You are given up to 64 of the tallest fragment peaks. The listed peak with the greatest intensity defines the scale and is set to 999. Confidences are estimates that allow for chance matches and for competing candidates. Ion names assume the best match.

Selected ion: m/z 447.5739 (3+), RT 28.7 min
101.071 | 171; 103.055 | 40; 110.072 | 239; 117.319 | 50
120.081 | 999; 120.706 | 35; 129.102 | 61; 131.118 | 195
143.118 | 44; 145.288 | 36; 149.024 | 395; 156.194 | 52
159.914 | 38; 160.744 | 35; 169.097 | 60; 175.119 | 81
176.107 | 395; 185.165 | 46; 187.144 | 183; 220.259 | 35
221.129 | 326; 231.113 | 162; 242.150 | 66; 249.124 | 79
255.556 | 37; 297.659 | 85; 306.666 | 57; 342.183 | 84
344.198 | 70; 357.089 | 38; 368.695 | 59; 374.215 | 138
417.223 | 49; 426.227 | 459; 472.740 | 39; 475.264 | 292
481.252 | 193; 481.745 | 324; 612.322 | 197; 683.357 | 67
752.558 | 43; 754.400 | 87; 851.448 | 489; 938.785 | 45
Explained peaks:
imm F 120.08
y9 851.45
y9^2 426.23
a2 221.13
y10-NH3^2 481.75
y5 475.26
imm H 110.07
y6 612.32
y10-H2O^2 481.25
imm Q 101.07
b2-H2O 231.11
y4 374.22
y8 754.40
y6-H2O^2 297.66
y7^2 342.18
y1 175.12
b2 249.12
b3-H2O 344.20
y7 683.36
internal-LQ 242.15
internal-PA 169.10
y8-H2O^2 368.70
y6^2 306.67
y9-H2O^2 417.22
Rank 1: FTLQPAAHTGAAR (prob. 99%)
PTMs: none; Calculated monoisotopic mass: 1339.6997 Da; Share of listed intensity explained: 72%; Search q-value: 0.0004; Protein: Interleukin-1 receptor type 2 (IL1R2, P27930); Location: 14-26; Organism: Homo sapiens; Precursor neutral mass: 1339.700 Da; Specificity: one end was not made by the enzyme; Order not fixed by the main ion series: F1-T2, L3-Q4, G10-A12

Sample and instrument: Taxon: Homo sapiens. Discovery proteomics of cerebrospinal fluid from adults with bacterial meningitis, tuberculous meningitis, encephalitis or non-CNS infections, to find protein biomarkers that identify the cause of CNS infection. Candidates (lipocalin 2) were then validated by ELISA in an independent cohort. Sample details: material: cerebrospinal fluid. The sample was digested using trypsin. MS used: Q Exactive HF.